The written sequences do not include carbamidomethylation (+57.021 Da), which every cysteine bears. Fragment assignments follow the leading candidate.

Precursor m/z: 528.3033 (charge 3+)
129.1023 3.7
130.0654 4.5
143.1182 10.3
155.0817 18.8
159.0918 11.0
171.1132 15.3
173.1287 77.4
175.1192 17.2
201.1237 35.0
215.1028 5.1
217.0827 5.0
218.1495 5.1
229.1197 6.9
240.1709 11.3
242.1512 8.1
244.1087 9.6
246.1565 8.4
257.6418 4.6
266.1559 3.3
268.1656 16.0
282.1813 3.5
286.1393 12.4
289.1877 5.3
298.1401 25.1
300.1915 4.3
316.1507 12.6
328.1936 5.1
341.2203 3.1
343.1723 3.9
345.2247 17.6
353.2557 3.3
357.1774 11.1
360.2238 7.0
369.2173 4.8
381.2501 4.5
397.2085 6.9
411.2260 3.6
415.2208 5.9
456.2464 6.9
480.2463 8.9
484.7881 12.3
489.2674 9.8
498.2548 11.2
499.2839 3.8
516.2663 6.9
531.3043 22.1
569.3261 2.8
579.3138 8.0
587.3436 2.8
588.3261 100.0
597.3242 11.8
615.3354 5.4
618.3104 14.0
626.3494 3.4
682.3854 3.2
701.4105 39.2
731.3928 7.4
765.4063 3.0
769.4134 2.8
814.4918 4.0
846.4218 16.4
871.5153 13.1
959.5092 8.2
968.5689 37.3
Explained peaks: y1 = 175.1192, y2 = 246.1565, y3 = 345.2247, y4 = 531.3043, y4++ = 266.1559, y5 = 588.3261, y6 = 701.4105, y7 = 814.4918, y8 = 871.5153, y9 = 968.5689, y9++ = 484.7881, b2 = 201.1237, b3 = 300.1915, b4 = 415.2208, b5 = 516.2663, b6 = 615.3354, b8 = 769.4134, y4-NH3++ = 257.6418, b3-H2O = 282.1813, b4-H2O = 397.2085, b5-H2O = 498.2548, b6-H2O = 597.3242, a2 = 173.1287, a6 = 587.3436, internal GI-CO = 143.1182, internal PG = 155.0817, internal GI = 171.1132, internal VD = 215.1028, internal DT = 217.0827, internal GW = 244.1087, internal PGI = 268.1656, internal VDT-H2O = 298.1401, internal VDT = 316.1507, internal GILG = 341.2203, internal PGIL = 381.2501, immonium W = 159.0918
Suggested sequence: SIVDTVPGILGWVAR (prob. 99%)
Monoisotopic mass: 1581.8879 Da; Precursor error: +0.1 ppm; Matched intensity: 75%; Cleavages seen: 13 of 14

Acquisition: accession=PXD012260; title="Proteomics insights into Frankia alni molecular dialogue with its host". The sample was obtained from Frankia alni ACN14a. Experimental condition: strain: ACN14a. enzyme=trypsin. Spectra were acquired on Q Exactive.